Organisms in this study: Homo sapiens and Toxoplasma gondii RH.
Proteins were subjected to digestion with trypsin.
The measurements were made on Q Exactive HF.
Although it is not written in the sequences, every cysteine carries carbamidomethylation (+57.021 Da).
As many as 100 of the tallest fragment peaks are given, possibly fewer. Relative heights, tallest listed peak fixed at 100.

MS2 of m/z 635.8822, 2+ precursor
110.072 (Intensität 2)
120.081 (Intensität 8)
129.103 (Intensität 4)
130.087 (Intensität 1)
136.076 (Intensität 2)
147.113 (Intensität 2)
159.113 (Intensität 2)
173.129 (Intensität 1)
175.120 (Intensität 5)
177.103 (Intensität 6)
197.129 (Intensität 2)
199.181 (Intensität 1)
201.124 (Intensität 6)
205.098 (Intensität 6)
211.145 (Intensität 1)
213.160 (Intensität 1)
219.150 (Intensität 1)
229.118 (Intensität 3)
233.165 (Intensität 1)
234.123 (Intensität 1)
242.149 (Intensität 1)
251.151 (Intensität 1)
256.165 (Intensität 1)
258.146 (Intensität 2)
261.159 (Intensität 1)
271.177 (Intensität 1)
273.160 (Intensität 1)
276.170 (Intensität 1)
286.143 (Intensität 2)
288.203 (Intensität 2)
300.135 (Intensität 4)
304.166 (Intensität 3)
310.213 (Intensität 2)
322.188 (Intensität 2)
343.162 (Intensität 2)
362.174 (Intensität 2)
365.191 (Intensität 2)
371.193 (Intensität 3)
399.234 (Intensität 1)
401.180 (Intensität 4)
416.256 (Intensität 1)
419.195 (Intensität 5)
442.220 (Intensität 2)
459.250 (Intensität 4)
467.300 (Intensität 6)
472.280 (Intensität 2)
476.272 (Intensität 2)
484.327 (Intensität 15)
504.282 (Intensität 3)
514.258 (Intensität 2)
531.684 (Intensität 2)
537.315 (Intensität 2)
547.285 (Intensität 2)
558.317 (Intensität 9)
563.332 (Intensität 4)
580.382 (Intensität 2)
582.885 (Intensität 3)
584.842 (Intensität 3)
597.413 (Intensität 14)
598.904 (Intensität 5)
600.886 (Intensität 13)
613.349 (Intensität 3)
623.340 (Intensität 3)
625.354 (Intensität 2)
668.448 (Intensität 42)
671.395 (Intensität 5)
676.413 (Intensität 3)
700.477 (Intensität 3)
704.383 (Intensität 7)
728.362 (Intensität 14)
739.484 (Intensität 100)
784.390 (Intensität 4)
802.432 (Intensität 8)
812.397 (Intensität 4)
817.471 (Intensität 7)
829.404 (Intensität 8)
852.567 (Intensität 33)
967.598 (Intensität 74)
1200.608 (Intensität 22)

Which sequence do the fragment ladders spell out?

Since the precursor at m/z 635.8822 has charge 2+, its neutral mass is 1269.750 Da.

Reading from the C-terminal end, the y series starts at water plus a proton (19.018):
y1 175.120: +156.102 = R
y2 288.203: +113.083 = L/I
y4 484.327: +196.124 = a gap consistent with P + V
y5 597.413: +113.086 = L/I
y6 668.448: +71.035 = A
y7 739.484: +71.036 = A
y8 852.567: +113.083 = L/I
y9 967.598: +115.031 = D
Final y -> MH+: 303.16 = a gap consistent with F + R

Start at 1.007 (a proton) and follow the b series from the N-terminus:
b2 205.098: +204.091 = a gap consistent with F + G
b3 304.166: +99.068 = V
b4 419.195: +115.029 = D

Reading, N- to C-terminus: [204.091]VDLAAL[196.124]LR (unresolved stretches are given as masses). Any L could be I.

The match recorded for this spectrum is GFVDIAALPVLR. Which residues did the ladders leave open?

GF accounts for the 204.091 gap (calc. 204.090).
PV accounts for the 196.124 gap (calc. 196.121).
Total: 1269.745 Da calculated, 1269.750 Da from the precursor.

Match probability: 99%
Annotation: 739.484 = y7 | 967.598 = y9 | 668.448 = y6 | 852.567 = y8 | 484.327 = y4 | 597.413 = y5 | 120.081 = imm(F) | 177.103 = a2 | 201.124 = internal DI-28 | 205.098 = b2 | 467.300 = y4-17 | 175.120 = y1 | 419.195 = b4 | 401.180 = b4-18 | 229.118 = internal DI | 304.166 = b3 | 371.193 = internal DIAA | 580.382 = y5-17 | 310.213 = internal LPV | 362.174 = internal FVD | 288.203 = y2 | 197.129 = internal PV | 276.170 = a3 | 211.145 = internal LP | 271.177 = y2-17 | 213.160 = internal VL | 256.165 = internal IAA